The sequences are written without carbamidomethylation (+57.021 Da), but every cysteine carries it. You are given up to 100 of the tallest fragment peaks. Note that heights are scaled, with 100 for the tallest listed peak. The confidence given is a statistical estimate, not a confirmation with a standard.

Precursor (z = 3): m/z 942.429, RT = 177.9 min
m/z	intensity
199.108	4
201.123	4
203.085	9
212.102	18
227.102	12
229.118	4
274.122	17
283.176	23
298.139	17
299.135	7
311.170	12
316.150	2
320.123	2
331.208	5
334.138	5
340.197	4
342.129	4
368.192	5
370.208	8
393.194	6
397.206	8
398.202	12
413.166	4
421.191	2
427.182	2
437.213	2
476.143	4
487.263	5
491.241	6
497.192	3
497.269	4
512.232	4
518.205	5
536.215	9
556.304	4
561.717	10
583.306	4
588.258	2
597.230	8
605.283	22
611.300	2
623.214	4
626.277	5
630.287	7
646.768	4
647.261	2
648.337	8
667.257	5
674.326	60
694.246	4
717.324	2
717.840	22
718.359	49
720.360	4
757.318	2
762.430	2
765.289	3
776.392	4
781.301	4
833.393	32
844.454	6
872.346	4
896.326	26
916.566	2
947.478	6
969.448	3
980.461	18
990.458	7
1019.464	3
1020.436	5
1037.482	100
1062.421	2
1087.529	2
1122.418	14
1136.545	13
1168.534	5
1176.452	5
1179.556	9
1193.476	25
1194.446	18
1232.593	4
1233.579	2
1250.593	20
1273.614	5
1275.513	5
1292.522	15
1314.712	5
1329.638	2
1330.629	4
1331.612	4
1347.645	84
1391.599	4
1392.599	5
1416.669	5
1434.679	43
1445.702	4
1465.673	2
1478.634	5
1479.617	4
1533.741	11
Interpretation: MAAFDMNDPEAVVSPGGVGFDINCGVR
Conf.: very strong
Close rivals: none in contention
Protein match: RNA-splicing ligase RtcB homolog (RTCB, Q9Y3I0) | Position in protein: 99-125 | Organism: Homo sapiens | Measured neutral mass: 2824.265 Da | Order not fixed by the main ion series: M1-A2, P9-E10, A11-V12, G25-R27
What each peak is: y3 (331.208), y4 (491.241), y5 (605.283), y6 (718.359), y7 (833.393), y8 (980.461), y9 (1037.482), y10 (1136.545), y12 (1250.593), y13 (1347.645), y13²⁺ (674.326), y14 (1434.679), y14²⁺ (717.840), y15 (1533.741), b2 (203.085), b3 (274.122), b4 (421.191), b5 (536.215), b6 (667.257), b7 (781.301), b8 (896.326), b10 (1122.418), b12 (1292.522), b13 (1391.599), b14 (1478.634), y5-NH3 (588.258), y9-H2O (1019.464), y12-H2O (1232.593), y12-NH3 (1233.579), y13-H2O (1329.638), y13-NH3 (1330.629), y14-H2O (1416.669), b5-H2O (518.205), b12-NH3 (1275.513), a4 (393.194), int. PE-CO (199.108), int. DI-CO (201.123), int. PGG (212.102), int. PE (227.102), int. DI (229.118), int. PEA (298.139), int. SPGG (299.135), int. PGGV (311.170), int. GFD (320.123), int. AFD (334.138), int. DPE (342.129), int. PGGVG (368.192), int. PEAV (397.206), int. DPEA (413.166), int. DMND (476.143), int. PEAVVS (583.306), b13 13C (1392.599)

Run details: Taxonomy: Homo sapiens. Experimental condition: strain: LoVo. Fragmentation type: HCD.